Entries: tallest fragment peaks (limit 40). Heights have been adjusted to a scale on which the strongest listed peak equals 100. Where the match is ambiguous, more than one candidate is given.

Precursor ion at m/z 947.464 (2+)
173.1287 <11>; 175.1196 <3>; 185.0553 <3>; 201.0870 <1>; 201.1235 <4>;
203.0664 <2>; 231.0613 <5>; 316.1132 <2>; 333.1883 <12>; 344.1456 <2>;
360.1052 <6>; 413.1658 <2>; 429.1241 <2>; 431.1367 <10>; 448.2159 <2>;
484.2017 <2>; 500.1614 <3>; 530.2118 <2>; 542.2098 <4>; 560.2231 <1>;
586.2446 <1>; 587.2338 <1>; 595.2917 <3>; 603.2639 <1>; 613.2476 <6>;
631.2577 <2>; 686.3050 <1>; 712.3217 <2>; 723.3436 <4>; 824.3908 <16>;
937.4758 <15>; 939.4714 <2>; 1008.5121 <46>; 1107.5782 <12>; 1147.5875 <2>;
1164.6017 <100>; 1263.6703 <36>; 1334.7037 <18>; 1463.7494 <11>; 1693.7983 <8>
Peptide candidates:
  SLN(deam)DEAVGVALTQFDSAR (firm, 98%)
Modified residues: deamidation on N3
Formula: C80H128N22O31
Monoisotopic mass: 1892.9116 Da
Share of listed intensity explained: 92%
Bond coverage: 13 of 17
Protein: Atlastin-like isoform X1 (LOC113501762, A0A7E5WDP5)
Measured neutral mass: 1892.913 Da
Assigned peaks: y(1) = 175.1196; y(3) = 333.1883; y(4) = 448.2159; y(6) = 723.3436; y(7) = 824.3908; y(8) = 937.4758; y(9) = 1008.5121; y(10) = 1107.5782; y(11) = 1164.6017; y(12) = 1263.6703; y(13) = 1334.7037; y(14) = 1463.7494; y(16) = 1693.7983; b(2) = 201.1235; b(5) = 560.2231; b(6) = 631.2577; b(4)-H2O = 413.1658; b(5)-H2O = 542.2098; b(6)-H2O = 613.2476; b(7)-H2O = 712.3217; a(2) = 173.1287; a(6) = 603.2639; int(DS-H2O) = 185.0553; int(EA) = 201.0870; int(DS) = 203.0664; int(N(deam)D) = 231.0613; int(DEA) = 316.1132; int(LN(deam)D) = 344.1456; int(N(deam)DE) = 360.1052

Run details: The study's record names Spodoptera frugiperda and Trichoplusia ni. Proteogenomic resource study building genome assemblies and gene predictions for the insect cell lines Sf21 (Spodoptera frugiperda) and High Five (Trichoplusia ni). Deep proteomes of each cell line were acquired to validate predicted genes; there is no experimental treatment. Recorded for this sample: strain: High Five; material: cells; extract: tryptic peptides, high pH reversed-phase prefractionated; method: MaxQuant Andromeda peak list, HCD FTMS. Enzyme: trypsin. Note that fragments of known charge are reported as if singly charged.